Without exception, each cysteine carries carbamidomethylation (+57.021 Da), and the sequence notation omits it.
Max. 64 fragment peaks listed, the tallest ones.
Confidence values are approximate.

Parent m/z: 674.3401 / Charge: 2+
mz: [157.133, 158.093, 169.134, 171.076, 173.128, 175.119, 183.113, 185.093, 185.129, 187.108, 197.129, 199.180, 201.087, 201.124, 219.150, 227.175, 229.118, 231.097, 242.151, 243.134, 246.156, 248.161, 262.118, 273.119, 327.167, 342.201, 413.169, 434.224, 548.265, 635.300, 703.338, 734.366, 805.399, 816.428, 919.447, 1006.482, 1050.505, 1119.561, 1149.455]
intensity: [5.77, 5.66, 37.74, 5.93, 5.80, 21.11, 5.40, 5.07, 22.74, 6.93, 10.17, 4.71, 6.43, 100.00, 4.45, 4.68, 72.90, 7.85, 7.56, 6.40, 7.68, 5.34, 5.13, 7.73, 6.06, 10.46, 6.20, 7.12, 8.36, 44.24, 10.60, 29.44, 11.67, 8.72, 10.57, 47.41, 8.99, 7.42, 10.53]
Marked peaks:
ion	m/z
y2 +TK	248.161
y4 +GE	434.224
y5 +N	548.265
y6 +S	635.300
y7 +V	734.366
y8 +A	805.399
y9 +N	919.447
y10 +S	1006.482
y11 +L	1119.561
b2 +DL	229.118
b3 +L	342.201
a2	201.124
internal VS	187.108
internal LL-CO	199.180
internal LL	227.175
internal ET	231.097
internal SNA	273.119
Rank 1: DLLSNAVSNGETK
Estimated confidence: 99%
Modifications: none
Chemical formula: C55H94N16O23
Calculated mass: 1346.6678 Da
Mass error: -1.6 ppm
Share of listed intensity explained: 64%
Bonds covered: 9 of 12
Protein: RL17, ribosomal protein 17-like 60S large ribosomal subunit (RL17, B8BY08)
Neutral mass: 1346.666 Da

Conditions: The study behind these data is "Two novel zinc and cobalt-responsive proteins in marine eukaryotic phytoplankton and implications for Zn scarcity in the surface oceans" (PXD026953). Experimental condition: organism: Thalassiosira pseudonana; strain: CCMP1335; material: whole cells; treatment: cobalt added (no zinc); time: log phase; medium: EDTA-buffered trace metal seawater medium. Proteins were cut into peptides with trypsin. Instrument used: Q Exactive.